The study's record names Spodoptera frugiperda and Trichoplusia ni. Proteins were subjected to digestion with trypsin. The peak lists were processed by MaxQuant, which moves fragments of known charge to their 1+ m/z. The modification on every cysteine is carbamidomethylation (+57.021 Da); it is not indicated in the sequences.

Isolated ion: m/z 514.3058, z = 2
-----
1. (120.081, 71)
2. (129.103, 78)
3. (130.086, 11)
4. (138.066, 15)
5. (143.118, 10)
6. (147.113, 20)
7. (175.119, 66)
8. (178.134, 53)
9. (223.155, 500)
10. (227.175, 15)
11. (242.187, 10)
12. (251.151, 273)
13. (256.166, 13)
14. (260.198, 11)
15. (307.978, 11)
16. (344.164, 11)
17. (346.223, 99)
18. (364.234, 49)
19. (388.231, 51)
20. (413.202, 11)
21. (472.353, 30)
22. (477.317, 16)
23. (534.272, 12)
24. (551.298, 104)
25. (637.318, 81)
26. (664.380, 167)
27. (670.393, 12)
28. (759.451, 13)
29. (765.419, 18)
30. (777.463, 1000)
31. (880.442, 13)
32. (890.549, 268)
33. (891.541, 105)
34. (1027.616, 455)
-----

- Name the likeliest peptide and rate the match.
  - HILLYGVGR, secure, 99%

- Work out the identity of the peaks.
  y1 at 175.119, a2 at 223.155, IL internal at 227.175, b2 at 251.151, b3-H2O at 346.223, b3 at 364.234, y4 at 388.231, b4 at 477.317, y5-NH3 at 534.272, y5 at 551.298, y6 at 664.380, y7 at 777.463, y8 at 890.549

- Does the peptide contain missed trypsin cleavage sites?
  No missed cleavages.